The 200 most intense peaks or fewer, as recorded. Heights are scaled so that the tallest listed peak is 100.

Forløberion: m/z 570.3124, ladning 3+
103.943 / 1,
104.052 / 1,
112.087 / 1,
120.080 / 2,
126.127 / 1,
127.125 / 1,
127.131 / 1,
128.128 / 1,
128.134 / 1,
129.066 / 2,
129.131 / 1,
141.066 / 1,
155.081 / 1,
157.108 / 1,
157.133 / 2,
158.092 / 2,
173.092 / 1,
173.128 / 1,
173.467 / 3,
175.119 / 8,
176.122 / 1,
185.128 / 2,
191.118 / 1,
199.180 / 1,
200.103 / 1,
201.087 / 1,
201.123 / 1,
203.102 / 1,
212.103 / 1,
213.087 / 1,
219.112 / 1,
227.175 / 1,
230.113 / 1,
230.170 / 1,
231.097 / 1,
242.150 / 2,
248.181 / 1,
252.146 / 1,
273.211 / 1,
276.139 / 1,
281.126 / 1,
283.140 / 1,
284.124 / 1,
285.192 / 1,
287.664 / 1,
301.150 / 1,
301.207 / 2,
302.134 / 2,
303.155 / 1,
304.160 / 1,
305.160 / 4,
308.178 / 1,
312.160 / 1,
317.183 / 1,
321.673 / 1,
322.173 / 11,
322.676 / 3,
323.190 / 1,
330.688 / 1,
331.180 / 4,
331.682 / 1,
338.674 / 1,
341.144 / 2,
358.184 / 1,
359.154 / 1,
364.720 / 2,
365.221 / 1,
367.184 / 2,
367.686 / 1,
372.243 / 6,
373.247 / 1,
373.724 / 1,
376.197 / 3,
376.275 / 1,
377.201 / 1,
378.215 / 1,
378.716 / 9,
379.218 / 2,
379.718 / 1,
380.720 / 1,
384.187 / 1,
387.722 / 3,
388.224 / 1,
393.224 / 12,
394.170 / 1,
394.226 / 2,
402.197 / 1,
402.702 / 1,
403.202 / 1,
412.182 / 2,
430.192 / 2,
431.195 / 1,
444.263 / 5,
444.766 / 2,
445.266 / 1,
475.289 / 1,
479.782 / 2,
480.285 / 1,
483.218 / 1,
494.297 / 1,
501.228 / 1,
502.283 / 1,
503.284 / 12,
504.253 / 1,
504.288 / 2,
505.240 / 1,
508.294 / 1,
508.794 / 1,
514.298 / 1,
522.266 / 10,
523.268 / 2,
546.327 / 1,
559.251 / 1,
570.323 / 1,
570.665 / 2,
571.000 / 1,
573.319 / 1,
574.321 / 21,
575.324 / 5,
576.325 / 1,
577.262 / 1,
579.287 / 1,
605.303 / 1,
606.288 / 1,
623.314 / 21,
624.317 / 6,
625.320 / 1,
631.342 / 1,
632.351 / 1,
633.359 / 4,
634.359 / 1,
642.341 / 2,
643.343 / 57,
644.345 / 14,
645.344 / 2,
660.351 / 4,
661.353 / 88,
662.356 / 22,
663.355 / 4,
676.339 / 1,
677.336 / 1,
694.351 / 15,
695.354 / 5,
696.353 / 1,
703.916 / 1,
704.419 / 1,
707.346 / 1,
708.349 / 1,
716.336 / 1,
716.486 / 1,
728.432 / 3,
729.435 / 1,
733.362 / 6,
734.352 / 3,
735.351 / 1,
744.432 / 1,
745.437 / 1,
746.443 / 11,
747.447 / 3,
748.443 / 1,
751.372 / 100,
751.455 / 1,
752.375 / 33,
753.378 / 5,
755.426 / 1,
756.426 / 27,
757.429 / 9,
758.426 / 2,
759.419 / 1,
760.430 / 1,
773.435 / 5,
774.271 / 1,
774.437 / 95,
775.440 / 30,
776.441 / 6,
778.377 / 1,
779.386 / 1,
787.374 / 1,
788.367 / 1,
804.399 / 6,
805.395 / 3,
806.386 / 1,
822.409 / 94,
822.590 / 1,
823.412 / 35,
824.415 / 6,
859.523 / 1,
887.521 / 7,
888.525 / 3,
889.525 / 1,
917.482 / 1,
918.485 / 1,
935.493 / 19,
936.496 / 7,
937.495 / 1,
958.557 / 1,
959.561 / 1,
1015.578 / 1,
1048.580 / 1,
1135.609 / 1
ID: [TMT6plex]-AAMASLIAGATEAFR, 99%
Modifications: a TMT 6/10/11-plex tag on the N-terminus; Elemental formula: C72[13C]4H126N19[15N]O22S; Calculated monoisotopic mass: 1707.9181 Da; Mass error: -1.6 ppm; Bonds covered: 13 of 14; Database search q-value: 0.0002; Protein: DUF3824 domain-containing protein (CTHT_0009960, G0S0G7); Protein positions: 301-315; Organism: Chaetomium thermophilum; Precursor neutral mass: 1707.915 Da
Explained peaks:
immonium M: 104.052
immonium R-NH3: 112.087
immonium F: 120.080
reporter ion: 126.127
reporter ion: 127.125
reporter ion: 127.131
reporter ion: 128.128
reporter ion: 128.134
int AG: 129.066
reporter ion: 129.131
int AT-H2O: 155.081
y1-H2O: 157.108
int IA-CO: 157.133
y1-NH3: 158.092
int AT: 173.092
int SL-CO: 173.128
y1: 175.119
y1 M+1: 176.122
int IA: 185.128
int AF-CO: 191.118
int LI-CO: 199.180
int AGA: 200.103
int EA: 201.087
int SL: 201.123
int TE-CO: 203.102
int GAT-H2O: 212.103
int TE-H2O: 213.087
int AF: 219.112
int LI: 227.175
int GAT: 230.113
whole tag: 230.170
int TE: 231.097
int IAG: 242.150
a1: 273.211
int ATE-H2O: 284.124
int AGAT: 301.150
b1: 301.207
int ATE: 302.134
y5-H2O++: 303.155
y2-NH3: 305.160
y5++: 312.160
y6-H2O++: 338.674
int GATE: 359.154
y7-H2O++: 367.184
y7-H2O++ M+1: 367.686
b2: 372.243
b2 M+1: 373.247
y3: 393.224
y3 M+1: 394.226
y8-H2O++: 402.702
int MASL: 403.202
a3: 475.289
b3: 503.284
y4-H2O: 504.253
b3 M+1: 504.288
y4-NH3: 505.240
y4: 522.266
y4 M+1: 523.268
a4: 546.327
b4: 574.321
b4 M+1: 575.324
b4 M+2: 576.325
y5-H2O: 605.303
y5-NH3: 606.288
y5: 623.314
y5 M+1: 624.317
y5 M+2: 625.320
a5: 633.359
a5 M+1: 634.359
b5-H2O: 643.343
b5-H2O M+1: 644.345
b5-H2O M+2: 645.344
b5: 661.353
b5 M+1: 662.356
b5 M+2: 663.355
y6-H2O: 676.339
y6-H2O M+1: 677.336
y6: 694.351
y6 M+1: 695.354
y6 M+2: 696.353
y7-H2O: 733.362
y7-NH3: 734.352
y7-NH3 M+1: 735.351
a6: 746.443
a6 M+1: 747.447
y7: 751.372
y7 M+1: 752.375
y7 M+2: 753.378
b6-H2O: 756.426
b6-H2O M+1: 757.429
b6-H2O M+2: 758.426
b6: 774.437
b6 M+1: 775.440
b6 M+2: 776.441
y8-H2O: 804.399
y8-H2O M+1: 805.395
y8: 822.409
y8 M+1: 823.412
y8 M+2: 824.415
a7: 859.523
b7: 887.521
b7 M+1: 888.525
b7 M+2: 889.525
y9-H2O: 917.482
y9-H2O M+1: 918.485
y9: 935.493
y9 M+1: 936.496
y9 M+2: 937.495
b8: 958.557
b8 M+1: 959.561
b9: 1015.578
y10: 1048.580
y11: 1135.609

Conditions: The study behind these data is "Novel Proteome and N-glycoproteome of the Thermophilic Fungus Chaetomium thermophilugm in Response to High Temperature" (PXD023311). The sample is from Thermochaetoides thermophila. Sample details: strain: CGMCC 3.17990; material: mycelium; medium: CCM medium; time: 3 days growth; temperature: 30, 50 and 55 °C mixed in one TMT set; fraction: 15. Protein cleavage by trypsin. Spectra were acquired by HCD fragmentation; the instrument was Q Exactive Plus.